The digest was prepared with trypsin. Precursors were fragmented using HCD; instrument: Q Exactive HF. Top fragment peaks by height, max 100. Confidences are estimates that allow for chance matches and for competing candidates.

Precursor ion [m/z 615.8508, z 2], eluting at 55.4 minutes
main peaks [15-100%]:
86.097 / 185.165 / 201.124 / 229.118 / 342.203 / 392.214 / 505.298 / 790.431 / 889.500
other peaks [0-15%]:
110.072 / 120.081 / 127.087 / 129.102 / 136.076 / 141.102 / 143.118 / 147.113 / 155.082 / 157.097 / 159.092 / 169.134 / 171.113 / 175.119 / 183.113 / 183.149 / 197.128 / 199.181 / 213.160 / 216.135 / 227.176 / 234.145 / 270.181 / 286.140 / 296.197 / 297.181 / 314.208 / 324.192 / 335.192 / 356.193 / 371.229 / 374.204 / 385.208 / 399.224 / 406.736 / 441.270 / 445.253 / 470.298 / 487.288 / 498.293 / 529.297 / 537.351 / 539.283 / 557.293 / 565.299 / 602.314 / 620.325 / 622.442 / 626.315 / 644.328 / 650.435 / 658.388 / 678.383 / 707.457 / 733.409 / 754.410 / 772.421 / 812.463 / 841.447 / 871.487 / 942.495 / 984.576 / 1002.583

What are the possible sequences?
DLLVGLDIGTSK (99%)

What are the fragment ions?
147.11 -> y(1), 234.15 -> y(2), 335.19 -> y(3), 392.21 -> y(4), 505.30 -> y(5), 620.33 -> y(6), 733.41 -> y(7), 790.43 -> y(8), 889.50 -> y(9), 445.25 -> y(9)^2, 1002.58 -> y(10), 229.12 -> b(2), 342.20 -> b(3), 441.27 -> b(4), 498.29 -> b(5), 129.10 -> y(1)-H2O, 216.14 -> y(2)-H2O, 374.20 -> y(4)-H2O, 487.29 -> y(5)-H2O, 602.31 -> y(6)-H2O, 772.42 -> y(8)-H2O, 871.49 -> y(9)-H2O, 984.58 -> y(10)-H2O, 324.19 -> b(3)-H2O, 201.12 -> a(2), 314.21 -> a(3), 470.30 -> a(5), 143.12 -> int(GL-CO), 157.10 -> int(VG), 171.11 -> int(GL), 185.17 -> int(LV-CO), 199.18 -> int(LL-CO), 213.16 -> int(LV), 227.18 -> int(LL), 270.18 -> int(LVG), 286.14 -> int(GLD), 385.21 -> int(VGLD), 399.22 -> int(GLDI), 86.10 -> imm L/I

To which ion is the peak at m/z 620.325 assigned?
Ion y(6) is the peak at m/z 620.325: the last 6 residues (DIGTSK), charge 1+.